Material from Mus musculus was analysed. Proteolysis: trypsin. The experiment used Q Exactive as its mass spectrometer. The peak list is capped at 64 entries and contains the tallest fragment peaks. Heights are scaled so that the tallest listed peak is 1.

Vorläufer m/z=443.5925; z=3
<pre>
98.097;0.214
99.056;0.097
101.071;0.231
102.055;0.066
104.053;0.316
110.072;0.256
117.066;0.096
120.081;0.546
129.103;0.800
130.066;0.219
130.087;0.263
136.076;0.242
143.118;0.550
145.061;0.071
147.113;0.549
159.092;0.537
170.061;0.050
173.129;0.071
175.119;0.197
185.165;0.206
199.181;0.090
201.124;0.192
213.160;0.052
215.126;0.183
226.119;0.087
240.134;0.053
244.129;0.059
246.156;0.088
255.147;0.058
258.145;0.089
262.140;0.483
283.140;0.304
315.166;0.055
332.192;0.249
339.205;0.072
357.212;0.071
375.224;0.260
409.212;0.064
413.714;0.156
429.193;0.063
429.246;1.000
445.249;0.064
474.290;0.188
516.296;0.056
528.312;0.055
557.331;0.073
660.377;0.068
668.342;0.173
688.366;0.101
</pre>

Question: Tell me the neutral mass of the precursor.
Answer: First m/z − 1.00728, then × 3: 1327.756 Da.

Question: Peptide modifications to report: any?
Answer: No reportable modification.

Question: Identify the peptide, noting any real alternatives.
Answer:
1. DKLSLMLVPGQK, 99%

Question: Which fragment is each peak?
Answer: imm(Q) 101.071, imm(M) 104.053, y1-H2O 129.103, y1-NH3 130.087, y1 147.113, y4 2+ 215.126, b2-H2O 226.119, b2 244.129, y2-NH3 258.145, PGQ internal 283.140, y3-NH3 315.166, y3 332.192, b3-H2O 339.205, b3 357.212, y4 429.246, LSLM internal 445.249, y5 528.312, b5 557.331, a6 660.377, b6 688.366

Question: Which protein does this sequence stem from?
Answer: CUB domain-containing protein 1 (Cdcp1, Q5U462), residues 455 to 466.

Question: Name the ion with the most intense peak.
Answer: For m/z 429.246, the assignment is y4: the last 4 residues (PGQK), charge 1+.